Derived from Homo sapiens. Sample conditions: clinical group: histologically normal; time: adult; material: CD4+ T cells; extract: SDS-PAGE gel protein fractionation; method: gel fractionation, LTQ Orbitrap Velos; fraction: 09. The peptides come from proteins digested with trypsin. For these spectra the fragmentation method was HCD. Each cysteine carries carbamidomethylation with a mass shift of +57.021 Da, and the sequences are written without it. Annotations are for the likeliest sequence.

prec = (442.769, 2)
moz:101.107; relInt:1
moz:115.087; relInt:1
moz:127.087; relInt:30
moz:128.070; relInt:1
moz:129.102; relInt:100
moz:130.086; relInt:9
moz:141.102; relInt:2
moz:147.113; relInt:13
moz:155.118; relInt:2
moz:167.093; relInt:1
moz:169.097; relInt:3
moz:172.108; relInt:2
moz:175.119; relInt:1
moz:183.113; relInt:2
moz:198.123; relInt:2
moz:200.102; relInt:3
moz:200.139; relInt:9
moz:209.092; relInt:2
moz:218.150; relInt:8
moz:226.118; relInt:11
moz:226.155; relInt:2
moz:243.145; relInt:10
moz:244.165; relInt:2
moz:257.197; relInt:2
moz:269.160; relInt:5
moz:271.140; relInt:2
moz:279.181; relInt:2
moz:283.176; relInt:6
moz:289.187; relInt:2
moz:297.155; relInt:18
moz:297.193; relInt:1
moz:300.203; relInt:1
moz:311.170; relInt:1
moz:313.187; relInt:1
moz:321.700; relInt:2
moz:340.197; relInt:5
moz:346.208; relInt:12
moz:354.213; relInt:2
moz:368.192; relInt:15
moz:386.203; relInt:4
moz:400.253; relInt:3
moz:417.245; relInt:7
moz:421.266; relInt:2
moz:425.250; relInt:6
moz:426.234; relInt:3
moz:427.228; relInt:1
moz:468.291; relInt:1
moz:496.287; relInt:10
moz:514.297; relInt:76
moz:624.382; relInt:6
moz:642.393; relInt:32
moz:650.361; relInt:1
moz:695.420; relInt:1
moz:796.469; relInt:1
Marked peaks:
y1 +K: 147.11
y2 +A: 218.15
y3 +A: 289.19
y4 +G: 346.21
y5 +A: 417.25
y6 +P: 514.30
y7 +K: 642.39
y7++: 321.70
b2 +(carb)-AK: 243.15
b4 +KP: 468.29
y1-H2O: 129.10
y1-NH3: 130.09
y2-H2O: 200.14
y7-NH3++: 313.19
b2-NH3: 226.12
b3-NH3: 354.21
b7-NH3: 650.36
int. PA-CO: 141.10
int. PA: 169.10
int. AGA: 200.10
int. KP: 226.16
int. KK: 257.20
int. AGAA: 271.14
int. PAGA: 297.16
int. KPA: 297.19
int. PAGAA: 368.19
K immonium: 101.11
Best hit: (carb)-AKKPAGAAK (very strong)
Matched intensity: 77%
Cleavages seen: 7 of 8
Protein: Histone H1.4 (H1-4, P10412)
Position in protein: 128-136
Measured neutral mass: 883.523 Da